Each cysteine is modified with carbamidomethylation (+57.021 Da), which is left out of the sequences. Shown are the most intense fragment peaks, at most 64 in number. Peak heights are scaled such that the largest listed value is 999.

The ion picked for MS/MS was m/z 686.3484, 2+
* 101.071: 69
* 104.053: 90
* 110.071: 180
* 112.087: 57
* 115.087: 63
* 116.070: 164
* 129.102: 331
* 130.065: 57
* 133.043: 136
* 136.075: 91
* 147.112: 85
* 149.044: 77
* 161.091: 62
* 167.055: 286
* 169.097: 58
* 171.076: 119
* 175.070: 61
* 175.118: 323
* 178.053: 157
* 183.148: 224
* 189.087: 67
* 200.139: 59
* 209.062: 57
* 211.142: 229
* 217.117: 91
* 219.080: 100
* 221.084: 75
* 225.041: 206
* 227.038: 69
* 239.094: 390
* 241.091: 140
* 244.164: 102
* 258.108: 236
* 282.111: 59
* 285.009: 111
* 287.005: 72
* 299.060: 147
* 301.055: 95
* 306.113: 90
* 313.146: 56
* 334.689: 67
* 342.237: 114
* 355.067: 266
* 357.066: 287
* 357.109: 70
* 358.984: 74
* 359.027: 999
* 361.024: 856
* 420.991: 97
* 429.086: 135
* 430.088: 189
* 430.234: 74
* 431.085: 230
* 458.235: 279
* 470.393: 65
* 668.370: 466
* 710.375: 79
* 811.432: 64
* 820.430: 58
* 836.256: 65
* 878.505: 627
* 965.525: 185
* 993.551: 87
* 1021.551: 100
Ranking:
1) STSMSPLPIPADR, very strong
Monoisotopic mass: 1370.6864 Da | Precursor mass error: -3.0 ppm | Cleavages seen: 6 of 12 | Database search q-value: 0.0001 | From protein: CMP/dCMP-type deaminase domain-containing protein (NITMOv2_1374, A0A0K2G9Z9) | Position in protein: 265-277 | Organism: Nitrospira moscoviensis | Measured neutral mass: 1370.682 Da | Order taken from the database: S1-T2, S3-M4, P6-L7, P8-I9, P10-D12
Fragment annotation:
878.505	y8
668.370	y6
175.118	y1
458.235	y4
258.108	b3-H2O
965.525	y9
171.076	b2-H2O
104.053	immonium M
306.113	int(SMS)
189.087	b2
334.689	y6(2+)
161.091	a2
112.087	immonium R-NH3

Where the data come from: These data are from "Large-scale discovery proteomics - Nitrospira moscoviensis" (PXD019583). The biological material was derived from Nitrospira moscoviensis. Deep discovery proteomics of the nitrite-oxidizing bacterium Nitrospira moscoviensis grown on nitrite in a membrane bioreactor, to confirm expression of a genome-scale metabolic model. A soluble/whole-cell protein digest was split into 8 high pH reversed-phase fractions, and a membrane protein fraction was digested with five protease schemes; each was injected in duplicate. Recorded for this sample: run type: fraction series; strain: M-1; genome: NZ_CP011801.1; material: cells; medium: NOB mineral salts medium with nitrite; setting: membrane bioreactor, steady state; extract: soluble protein fraction, high pH reversed-phase fractionated; fraction: high pH fraction 4. The proteins underwent trypsin digestion. Instrument: Q Exactive.